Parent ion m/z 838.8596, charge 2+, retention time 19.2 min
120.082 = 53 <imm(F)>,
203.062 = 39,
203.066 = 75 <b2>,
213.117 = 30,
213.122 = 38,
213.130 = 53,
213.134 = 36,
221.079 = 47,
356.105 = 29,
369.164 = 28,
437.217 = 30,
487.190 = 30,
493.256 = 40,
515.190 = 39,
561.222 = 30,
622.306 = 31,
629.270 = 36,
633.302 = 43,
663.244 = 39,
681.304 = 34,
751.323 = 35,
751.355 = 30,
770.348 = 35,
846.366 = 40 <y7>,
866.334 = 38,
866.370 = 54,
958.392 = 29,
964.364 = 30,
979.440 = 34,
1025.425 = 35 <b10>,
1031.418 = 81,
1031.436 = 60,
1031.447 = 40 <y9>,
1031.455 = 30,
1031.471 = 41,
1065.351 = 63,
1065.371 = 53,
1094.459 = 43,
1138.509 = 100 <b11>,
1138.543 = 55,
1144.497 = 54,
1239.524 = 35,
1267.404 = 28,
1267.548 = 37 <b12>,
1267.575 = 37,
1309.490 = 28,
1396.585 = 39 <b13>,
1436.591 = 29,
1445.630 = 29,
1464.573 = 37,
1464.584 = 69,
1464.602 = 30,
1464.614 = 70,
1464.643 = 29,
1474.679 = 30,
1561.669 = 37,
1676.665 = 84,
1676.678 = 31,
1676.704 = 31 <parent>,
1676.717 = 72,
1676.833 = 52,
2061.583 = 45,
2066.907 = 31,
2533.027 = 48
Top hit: SDSQDLGQHGLEEDF (99%)
Mods: none
Molecular formula: C69H101N19O30
Monoisotopic mass: 1675.6962 Da
Explained intensity: 17%
Bond coverage: 7 of 14
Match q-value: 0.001
Protein match: Serglycin (SRGN, P10124)
Protein positions: 142-156
Taxon: Homo sapiens
Observed mass: 1675.705 Da
Order taken from the database: S1-D2, S3-L6, G7-Q8, H9-G10, D14-F15

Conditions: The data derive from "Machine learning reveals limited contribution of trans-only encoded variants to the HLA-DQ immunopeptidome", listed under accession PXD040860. Taxonomy: Homo sapiens. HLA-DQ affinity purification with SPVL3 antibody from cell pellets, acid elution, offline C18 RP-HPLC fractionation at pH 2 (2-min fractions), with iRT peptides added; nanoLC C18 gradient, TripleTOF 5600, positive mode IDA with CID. Experimental condition: run type: fraction series; strain: IHW09084; material: HLA-homozygous B lymphoblastoid cells; medium: RPMI with 15% fetal bovine serum and sodium pyruvate; extract: HLA-DQ-bound peptides (SPVL3 antibody affinity eluate); fraction: RP-HPLC fraction 20. Digestion protocol: none (no protease). Measured on TripleTOF 5600.